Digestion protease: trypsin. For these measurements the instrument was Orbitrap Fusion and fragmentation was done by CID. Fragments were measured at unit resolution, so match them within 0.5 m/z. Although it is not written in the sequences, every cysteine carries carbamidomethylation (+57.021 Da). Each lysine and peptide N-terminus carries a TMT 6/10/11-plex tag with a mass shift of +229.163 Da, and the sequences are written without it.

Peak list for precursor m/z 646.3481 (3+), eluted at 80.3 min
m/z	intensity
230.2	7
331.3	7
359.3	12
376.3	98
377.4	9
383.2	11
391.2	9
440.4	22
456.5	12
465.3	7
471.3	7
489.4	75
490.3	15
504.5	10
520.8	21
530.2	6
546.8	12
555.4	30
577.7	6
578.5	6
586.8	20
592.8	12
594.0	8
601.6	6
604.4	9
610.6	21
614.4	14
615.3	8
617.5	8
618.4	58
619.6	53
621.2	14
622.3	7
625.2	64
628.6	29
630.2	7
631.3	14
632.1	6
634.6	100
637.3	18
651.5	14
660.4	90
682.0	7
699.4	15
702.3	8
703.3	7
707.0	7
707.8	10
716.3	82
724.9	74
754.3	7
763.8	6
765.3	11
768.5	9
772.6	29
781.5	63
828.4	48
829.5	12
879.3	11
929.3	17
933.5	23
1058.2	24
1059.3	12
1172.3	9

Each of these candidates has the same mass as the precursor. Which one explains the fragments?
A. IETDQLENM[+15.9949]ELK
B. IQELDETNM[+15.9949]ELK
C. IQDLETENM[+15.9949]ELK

C, IQDLETENM[+15.9949]ELK. b and y ion matches: 12 for A, 13 for B and 17 for C.

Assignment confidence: 0.99
Peak assignments: {"376.3": "y1", "489.4": "y2", "618.4": "y3", "765.3": "y4", "383.2": "y4 2+", "879.3": "y5", "440.4": "y5 2+", "504.5": "y6 2+", "555.4": "y7 2+", "699.4": "b4", "828.4": "b5", "465.3": "b6 2+", "586.8": "b8 2+", "660.4": "b9 2+", "724.9": "b10 2+", "781.5": "b11 2+", "359.3": "y1-NH3", "456.5": "b6-H2O 2+", "520.8": "b7-H2O 2+", "577.7": "b8-H2O 2+", "651.5": "b9-H2O 2+", "772.6": "b11-H2O 2+", "377.4": "y1 M+1", "490.3": "y2 M+1", "829.5": "b5 M+1"}